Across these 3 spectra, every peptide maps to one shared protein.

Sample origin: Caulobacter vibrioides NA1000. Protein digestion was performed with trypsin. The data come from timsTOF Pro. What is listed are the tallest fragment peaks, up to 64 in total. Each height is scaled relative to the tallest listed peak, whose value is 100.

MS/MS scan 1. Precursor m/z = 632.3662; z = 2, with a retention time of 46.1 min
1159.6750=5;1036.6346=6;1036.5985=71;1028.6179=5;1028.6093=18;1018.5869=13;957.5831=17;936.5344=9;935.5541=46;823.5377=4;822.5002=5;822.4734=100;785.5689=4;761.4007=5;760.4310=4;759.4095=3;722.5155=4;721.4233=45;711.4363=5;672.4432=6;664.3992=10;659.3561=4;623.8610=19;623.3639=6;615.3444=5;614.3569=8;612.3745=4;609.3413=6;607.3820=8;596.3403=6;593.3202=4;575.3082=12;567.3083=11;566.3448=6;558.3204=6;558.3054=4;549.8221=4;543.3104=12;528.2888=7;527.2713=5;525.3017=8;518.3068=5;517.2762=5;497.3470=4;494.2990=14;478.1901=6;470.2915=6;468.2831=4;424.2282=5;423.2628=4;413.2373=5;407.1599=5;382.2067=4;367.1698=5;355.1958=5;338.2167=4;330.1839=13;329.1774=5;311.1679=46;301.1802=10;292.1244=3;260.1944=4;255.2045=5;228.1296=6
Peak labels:
  260.1944 y2
  311.1679 b3-H2O
  329.1774 b3
  423.2628 y3
  468.2831 y9++
  494.2990 y4
  525.3017 b5-H2O
  543.3104 b5
  566.3448 y11-H2O++
  607.3820 y5
  623.3639 prec-H2O++
  623.8610 prec-NH3++
  664.3992 y6
  721.4233 y7
  822.4734 y8
  935.5541 y9
  1018.5869 y10-H2O
  1036.5985 y10
Putative peptide: NLTLTGGLAYLK - 0.99

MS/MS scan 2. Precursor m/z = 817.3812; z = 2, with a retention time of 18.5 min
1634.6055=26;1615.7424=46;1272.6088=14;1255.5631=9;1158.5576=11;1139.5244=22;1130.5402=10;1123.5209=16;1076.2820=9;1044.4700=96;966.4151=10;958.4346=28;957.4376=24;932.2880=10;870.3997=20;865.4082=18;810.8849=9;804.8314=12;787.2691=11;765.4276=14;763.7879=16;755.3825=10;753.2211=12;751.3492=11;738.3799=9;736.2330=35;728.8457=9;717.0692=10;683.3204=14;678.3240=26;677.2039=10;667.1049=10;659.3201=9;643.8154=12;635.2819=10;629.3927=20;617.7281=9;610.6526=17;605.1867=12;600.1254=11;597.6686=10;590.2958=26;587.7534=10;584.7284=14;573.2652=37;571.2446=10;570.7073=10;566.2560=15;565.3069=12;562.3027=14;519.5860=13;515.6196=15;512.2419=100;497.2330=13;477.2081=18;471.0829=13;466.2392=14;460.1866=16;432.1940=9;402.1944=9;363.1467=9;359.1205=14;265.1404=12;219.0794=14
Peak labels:
  460.1866 b5-NH3
  477.2081 b5
  512.2419 y5
  573.2652 b6-NH3
  590.2958 b6
  659.3201 b7-H2O
  751.3492 b15++
  755.3825 y7
  870.3997 y8
  957.4376 y9
  958.4346 y9 isotope
  966.4151 b10
  1044.4700 y10
  1139.5244 y11-H2O
Putative peptide: AGAYNLSSDSRPPNAN - 0.99

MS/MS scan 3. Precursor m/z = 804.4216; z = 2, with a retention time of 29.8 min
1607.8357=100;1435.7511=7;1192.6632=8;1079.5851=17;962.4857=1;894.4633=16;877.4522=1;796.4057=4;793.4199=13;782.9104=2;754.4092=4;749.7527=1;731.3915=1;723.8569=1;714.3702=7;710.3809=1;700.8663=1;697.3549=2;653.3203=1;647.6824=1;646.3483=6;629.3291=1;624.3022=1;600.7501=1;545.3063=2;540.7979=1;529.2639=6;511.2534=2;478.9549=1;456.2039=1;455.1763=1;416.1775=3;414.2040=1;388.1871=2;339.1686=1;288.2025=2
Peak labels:
  288.2025 y2
  416.1775 b4
  511.2534 b5-H2O
  529.2639 b5
  545.3063 y4
  629.3291 y5-NH3
  646.3483 y5
  697.3549 b6-NH3
  714.3702 b6
  793.4199 y6
  877.4522 y7-NH3
  894.4633 y7
  962.4857 b8
  1079.5851 y8
  1192.6632 y9
  1435.7511 y11
  1607.8357 prec
Putative peptide: TANEIK[Carbamidomethyl]TFTQEIR - 0.90

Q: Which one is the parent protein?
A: TonB-dependent receptor (CCNA_01042, A0A0H3C705).

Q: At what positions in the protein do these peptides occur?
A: TANEIKTFTQEIR (344-356), NLTLTGGLAYLK (474-485), AGAYNLSSDSRPPNAN (581-596).

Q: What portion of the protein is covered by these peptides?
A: 5% of the sequence (41 out of 831 residues).